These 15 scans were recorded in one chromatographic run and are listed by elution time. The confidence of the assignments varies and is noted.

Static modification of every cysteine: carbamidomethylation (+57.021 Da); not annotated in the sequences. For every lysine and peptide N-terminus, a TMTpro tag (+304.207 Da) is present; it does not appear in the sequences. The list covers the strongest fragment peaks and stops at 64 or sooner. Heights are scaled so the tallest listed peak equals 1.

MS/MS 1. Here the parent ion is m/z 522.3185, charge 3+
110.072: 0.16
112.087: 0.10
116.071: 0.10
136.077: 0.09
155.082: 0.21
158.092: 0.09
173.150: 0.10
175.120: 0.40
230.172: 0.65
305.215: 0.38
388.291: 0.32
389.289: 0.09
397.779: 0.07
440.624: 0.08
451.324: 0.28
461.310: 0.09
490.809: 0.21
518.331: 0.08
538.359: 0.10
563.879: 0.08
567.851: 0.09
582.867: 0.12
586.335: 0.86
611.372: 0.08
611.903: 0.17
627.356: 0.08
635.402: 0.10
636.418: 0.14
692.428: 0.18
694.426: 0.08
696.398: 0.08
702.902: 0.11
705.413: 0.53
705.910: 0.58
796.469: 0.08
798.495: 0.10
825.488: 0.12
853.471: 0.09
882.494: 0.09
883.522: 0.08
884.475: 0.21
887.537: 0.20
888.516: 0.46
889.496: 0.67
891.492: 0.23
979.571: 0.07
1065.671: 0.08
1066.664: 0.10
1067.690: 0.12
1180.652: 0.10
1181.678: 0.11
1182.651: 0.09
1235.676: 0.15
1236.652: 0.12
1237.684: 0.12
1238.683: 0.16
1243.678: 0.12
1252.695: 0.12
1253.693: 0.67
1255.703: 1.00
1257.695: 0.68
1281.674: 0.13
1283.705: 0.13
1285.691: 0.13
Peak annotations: no assignments
Leading candidate: none found

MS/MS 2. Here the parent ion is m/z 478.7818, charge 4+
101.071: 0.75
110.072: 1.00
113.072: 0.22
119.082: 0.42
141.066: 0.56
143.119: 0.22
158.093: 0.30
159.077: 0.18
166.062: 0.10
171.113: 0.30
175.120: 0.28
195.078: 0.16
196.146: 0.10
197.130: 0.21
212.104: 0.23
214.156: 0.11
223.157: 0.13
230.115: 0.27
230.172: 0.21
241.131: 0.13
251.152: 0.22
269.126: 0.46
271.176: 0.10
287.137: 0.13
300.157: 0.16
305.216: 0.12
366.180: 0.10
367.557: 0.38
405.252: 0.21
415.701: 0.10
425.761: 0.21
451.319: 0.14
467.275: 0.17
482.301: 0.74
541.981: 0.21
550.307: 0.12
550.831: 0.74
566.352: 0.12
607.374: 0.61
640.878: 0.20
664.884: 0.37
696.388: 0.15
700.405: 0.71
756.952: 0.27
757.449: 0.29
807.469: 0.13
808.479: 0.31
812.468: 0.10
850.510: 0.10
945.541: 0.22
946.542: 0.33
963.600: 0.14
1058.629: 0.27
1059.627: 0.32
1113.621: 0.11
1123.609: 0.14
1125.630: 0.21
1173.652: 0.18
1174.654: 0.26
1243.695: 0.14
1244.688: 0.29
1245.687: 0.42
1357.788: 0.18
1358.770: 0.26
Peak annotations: no assignments
Leading candidate: no peptide assigned

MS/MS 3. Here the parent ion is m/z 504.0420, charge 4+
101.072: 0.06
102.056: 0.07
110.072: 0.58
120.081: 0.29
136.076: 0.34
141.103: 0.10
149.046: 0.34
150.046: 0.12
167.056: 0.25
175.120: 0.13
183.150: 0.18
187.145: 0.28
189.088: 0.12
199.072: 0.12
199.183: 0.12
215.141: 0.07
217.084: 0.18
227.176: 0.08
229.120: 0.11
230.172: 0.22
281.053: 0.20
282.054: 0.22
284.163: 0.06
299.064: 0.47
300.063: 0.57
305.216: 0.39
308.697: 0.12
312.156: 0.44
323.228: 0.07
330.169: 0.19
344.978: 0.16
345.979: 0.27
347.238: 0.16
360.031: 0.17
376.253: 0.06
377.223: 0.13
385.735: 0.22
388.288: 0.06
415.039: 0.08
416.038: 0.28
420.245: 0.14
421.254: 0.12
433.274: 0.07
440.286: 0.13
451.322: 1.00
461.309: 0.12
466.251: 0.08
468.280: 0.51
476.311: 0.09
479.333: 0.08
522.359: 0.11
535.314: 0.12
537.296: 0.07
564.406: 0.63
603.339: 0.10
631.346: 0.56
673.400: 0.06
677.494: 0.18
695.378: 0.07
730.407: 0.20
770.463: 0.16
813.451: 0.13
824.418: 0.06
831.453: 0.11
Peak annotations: no assignments
Leading candidate: unassigned

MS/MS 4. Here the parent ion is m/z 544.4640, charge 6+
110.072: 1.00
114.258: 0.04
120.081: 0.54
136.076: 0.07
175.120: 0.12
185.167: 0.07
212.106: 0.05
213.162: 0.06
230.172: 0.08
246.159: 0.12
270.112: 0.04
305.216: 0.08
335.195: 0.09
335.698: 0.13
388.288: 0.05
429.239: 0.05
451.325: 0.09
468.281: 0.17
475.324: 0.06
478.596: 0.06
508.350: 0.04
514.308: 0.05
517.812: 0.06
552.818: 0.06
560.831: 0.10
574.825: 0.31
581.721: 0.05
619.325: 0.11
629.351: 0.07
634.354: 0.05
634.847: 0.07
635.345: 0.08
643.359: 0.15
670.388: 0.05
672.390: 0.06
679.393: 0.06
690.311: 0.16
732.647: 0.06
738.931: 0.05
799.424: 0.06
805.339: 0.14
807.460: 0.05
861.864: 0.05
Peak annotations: no assignments
Leading candidate: no confident match

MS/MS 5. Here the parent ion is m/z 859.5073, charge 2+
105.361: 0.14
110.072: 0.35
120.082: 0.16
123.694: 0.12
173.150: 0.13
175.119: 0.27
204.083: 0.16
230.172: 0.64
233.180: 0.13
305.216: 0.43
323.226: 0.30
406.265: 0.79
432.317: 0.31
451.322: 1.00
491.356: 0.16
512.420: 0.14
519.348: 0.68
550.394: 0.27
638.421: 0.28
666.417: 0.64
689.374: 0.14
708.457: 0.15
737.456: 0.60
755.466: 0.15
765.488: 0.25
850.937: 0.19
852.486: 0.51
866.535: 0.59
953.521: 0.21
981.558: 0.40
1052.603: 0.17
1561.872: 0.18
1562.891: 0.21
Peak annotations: no assignments
Leading candidate: not identified

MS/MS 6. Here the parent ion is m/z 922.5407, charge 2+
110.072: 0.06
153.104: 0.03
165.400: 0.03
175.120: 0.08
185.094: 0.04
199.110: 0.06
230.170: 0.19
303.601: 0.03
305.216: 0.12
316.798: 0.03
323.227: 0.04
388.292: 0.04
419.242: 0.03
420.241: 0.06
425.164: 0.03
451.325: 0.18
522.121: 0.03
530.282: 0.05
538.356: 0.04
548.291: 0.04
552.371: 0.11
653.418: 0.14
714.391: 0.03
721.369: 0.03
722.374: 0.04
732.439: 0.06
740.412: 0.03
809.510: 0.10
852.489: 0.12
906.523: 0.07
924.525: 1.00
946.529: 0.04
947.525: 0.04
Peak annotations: no assignments
Leading candidate: not identified

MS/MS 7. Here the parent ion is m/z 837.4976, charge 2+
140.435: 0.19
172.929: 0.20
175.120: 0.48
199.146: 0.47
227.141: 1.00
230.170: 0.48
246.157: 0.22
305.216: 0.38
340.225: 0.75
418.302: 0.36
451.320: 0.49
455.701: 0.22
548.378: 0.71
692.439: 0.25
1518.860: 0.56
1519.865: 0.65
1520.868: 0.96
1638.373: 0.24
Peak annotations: no assignments
Leading candidate: unidentified

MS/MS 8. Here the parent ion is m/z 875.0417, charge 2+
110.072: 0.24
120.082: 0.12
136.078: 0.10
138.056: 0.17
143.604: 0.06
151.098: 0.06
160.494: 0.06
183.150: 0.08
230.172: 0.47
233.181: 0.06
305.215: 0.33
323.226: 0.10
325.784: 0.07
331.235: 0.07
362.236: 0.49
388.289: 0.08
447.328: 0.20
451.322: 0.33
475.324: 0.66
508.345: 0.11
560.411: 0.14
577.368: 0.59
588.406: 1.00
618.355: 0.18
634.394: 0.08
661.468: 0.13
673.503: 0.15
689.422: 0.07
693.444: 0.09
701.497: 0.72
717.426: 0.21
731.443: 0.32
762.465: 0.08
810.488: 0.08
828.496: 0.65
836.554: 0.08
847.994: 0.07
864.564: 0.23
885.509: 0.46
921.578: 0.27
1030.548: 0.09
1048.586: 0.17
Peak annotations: 305.215: tag ion; 362.236: b(1); 451.322: y(1); 661.468: y(3); 731.443: b(5); 810.488: b(6)-18; 828.496: b(6); 921.578: y(5)
Leading candidate: GVGRGPLM[Oxidation]IPK (45%)

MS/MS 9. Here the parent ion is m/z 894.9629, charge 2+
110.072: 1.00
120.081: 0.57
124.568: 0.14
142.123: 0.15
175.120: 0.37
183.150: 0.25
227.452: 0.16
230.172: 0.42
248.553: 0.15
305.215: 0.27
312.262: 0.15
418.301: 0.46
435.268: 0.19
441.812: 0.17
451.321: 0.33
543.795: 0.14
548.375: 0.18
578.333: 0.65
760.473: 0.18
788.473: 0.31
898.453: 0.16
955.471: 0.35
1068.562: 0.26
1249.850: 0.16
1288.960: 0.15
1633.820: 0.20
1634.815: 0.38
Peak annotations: no assignments
Leading candidate: unknown

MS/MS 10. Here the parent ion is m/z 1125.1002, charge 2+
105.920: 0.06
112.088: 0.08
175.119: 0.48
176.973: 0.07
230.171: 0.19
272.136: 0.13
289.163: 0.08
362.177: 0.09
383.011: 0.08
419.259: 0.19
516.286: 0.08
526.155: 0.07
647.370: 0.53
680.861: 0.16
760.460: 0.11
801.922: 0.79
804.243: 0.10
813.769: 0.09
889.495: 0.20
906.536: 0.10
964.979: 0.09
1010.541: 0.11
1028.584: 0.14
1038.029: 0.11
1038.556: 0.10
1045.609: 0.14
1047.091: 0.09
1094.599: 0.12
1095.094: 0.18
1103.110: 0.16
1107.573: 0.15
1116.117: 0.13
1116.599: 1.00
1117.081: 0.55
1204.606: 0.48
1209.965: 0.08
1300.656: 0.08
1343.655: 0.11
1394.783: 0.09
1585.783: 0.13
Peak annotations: no assignments
Leading candidate: unidentified

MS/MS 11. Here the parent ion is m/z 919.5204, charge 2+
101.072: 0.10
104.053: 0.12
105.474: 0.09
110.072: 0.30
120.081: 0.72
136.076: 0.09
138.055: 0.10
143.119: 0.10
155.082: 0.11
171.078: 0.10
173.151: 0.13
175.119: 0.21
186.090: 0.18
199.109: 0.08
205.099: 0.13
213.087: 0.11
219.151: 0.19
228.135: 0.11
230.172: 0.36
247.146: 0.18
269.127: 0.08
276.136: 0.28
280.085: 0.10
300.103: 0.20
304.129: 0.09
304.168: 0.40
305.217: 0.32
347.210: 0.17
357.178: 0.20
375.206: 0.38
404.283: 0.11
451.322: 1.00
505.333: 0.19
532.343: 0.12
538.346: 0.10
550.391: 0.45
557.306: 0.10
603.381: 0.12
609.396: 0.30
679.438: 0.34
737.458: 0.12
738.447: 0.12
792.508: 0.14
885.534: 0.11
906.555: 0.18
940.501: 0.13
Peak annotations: no assignments
Leading candidate: no peptide assigned

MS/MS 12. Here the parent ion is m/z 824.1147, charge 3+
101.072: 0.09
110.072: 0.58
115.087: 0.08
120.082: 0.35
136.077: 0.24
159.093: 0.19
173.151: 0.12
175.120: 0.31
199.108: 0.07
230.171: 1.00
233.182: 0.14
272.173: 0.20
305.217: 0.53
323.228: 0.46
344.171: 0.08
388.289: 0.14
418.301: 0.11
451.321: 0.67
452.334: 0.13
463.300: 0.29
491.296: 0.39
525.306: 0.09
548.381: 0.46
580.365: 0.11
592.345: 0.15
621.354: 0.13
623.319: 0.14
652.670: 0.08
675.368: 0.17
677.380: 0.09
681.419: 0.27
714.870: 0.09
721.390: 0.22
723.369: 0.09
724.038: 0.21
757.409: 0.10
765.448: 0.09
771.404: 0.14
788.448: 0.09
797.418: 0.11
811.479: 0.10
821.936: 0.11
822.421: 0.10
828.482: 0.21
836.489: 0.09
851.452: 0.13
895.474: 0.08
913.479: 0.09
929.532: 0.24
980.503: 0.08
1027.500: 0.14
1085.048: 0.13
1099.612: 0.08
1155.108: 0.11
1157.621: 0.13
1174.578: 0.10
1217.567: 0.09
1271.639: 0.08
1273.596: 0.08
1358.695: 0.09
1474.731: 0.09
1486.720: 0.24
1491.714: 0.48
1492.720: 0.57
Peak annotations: no assignments
Leading candidate: no peptide assigned

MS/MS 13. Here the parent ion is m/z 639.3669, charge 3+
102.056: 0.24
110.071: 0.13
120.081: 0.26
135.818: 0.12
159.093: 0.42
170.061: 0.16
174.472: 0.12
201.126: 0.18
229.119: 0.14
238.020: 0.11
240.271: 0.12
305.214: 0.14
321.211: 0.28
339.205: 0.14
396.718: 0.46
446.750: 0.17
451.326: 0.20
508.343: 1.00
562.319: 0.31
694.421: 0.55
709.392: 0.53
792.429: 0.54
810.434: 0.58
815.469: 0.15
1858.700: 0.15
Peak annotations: 102.056: imm. E; 120.081: imm. F; 159.093: imm. W; 201.126: TV internal; 229.119: VE internal; 305.214: tag ion; 339.205: y(3)-17(2+); 451.326: y(1); 508.343: y(2); 562.319: b(3); 694.421: y(3); 709.392: b(4); 792.429: b(5)-18; 810.434: b(5)
Leading candidate: AEGFTVEALWGK (95%)
Modifications: only the fixed ones
Formula: C77[13C]14H140N16[15N]4O24
Precursor mass error: +4.6 ppm
Explained intensity: 73%
From protein: Glucose-fructose oxidoreductase domain-containing protein 2 (Gfod2, Q9CYH5)

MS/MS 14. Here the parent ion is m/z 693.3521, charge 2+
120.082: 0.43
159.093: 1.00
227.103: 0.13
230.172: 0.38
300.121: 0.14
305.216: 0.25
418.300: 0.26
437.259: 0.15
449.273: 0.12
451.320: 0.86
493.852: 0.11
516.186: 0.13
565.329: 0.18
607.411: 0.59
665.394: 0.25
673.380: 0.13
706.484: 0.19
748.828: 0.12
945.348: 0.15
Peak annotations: no assignments
Leading candidate: none found

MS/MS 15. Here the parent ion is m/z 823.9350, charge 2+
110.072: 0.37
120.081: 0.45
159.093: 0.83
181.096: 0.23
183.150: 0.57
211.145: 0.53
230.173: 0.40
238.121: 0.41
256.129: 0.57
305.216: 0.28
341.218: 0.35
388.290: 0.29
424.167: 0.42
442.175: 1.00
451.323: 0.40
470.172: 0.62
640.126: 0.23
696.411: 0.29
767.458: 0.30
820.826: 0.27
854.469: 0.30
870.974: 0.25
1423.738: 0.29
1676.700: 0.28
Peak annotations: no assignments
Leading candidate: no reliable match

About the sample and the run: The sample analysed here came from Mus musculus. Recorded for this sample: material: medial prefrontal cortex. The proteins underwent trypsin digestion. Instrument of acquisition: Orbitrap Fusion Lumos.